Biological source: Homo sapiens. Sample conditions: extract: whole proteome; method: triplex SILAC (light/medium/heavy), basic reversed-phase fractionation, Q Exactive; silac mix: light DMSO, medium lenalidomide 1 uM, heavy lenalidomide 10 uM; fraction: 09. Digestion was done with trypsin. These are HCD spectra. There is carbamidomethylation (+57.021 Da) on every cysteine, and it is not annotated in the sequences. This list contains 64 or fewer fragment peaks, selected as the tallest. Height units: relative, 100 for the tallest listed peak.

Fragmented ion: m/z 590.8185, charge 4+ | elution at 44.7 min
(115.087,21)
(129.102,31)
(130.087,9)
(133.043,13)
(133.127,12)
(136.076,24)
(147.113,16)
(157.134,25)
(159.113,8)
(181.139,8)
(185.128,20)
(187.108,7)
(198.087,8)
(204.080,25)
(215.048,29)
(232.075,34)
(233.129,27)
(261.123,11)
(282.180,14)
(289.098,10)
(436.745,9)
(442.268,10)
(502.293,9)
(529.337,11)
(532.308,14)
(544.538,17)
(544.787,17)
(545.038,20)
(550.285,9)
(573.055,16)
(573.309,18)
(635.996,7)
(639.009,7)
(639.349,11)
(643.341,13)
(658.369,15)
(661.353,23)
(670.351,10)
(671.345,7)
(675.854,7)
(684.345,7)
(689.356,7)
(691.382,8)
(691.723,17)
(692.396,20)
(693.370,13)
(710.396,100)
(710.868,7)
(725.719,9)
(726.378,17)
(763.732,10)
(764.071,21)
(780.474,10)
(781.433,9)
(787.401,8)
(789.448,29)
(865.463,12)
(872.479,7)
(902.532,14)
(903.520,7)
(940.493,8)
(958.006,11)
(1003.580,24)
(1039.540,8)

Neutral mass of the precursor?
Take the m/z, subtract 1.00728, multiply what remains by 4, and you get 2359.245 Da.

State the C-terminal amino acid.
Lysine, K.

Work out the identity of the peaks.
147.11 [y1] | 532.31 [y5] | 661.35 [y6] | 789.45 [y7] | 902.53 [y8] | 1003.58 [y9] | 502.29 [y9²⁺] | 658.37 [y18³⁺] | 691.38 [y19³⁺] | 710.40 [y20³⁺] | 763.73 [y21³⁺] | 573.06 [y21⁴⁺] | 232.08 [b2] | 289.10 [b3] | 940.49 [b9] | 129.10 [y1-H2O] | 130.09 [y1-NH3] | 643.34 [y6-H2O] | 204.08 [a2] | 133.04 [immonium C(cam)] | 573.31 [y21⁴⁺ 13C] | 691.72 [y19³⁺ 13C] | 764.07 [y21³⁺ 13C]

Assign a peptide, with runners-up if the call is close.
ACGVSRPVIACSVTIKEGSQLK (near certain, 99%)